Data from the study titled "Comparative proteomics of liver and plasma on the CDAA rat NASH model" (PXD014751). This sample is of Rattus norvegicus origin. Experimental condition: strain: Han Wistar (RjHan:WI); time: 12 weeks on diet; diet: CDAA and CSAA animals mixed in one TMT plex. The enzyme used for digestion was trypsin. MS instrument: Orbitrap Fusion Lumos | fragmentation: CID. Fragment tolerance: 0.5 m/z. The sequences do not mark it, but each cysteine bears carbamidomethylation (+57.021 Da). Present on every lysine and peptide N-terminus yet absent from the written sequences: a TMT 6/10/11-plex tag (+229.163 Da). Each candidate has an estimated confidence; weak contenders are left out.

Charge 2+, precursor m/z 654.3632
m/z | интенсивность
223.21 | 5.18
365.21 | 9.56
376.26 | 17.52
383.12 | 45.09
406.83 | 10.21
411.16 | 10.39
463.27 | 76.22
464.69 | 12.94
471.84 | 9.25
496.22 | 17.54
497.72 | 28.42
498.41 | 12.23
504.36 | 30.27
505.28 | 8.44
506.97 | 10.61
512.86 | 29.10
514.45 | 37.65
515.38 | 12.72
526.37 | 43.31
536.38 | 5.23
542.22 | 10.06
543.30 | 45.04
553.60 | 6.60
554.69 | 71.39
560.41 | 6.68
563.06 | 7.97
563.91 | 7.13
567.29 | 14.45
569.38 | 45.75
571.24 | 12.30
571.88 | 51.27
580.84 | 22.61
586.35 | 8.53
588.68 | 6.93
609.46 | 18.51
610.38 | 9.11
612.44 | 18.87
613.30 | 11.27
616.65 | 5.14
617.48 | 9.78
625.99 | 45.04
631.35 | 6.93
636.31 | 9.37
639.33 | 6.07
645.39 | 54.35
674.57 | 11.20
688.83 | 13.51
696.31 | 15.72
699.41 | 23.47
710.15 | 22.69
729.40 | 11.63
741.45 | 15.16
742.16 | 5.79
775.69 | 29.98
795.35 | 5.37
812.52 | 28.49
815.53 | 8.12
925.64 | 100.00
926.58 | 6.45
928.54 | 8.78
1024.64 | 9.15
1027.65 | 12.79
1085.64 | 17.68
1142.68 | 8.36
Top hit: IGLVEALCGF
Posterior probability: 99%
Modifications: only the fixed ones
Formula: C57[13C]4H99N12[15N]O16S
Theoretical neutral mass: 1306.7158 Da
Explained intensity: 28%
Organism: Rattus norvegicus
Measured neutral mass: 1306.712 Da
Peak identities: y2 (223.21), y3-H2O (365.21), y3 (383.12), y4 (496.22), y5 (567.29), b4 (612.44), p-H2O(2+) (645.39), y6 (696.31), b5 (741.45), y7 (795.35), b6 (812.52), b7 (925.64), b7 M+1 (926.58), b8 (1085.64), b9 (1142.68)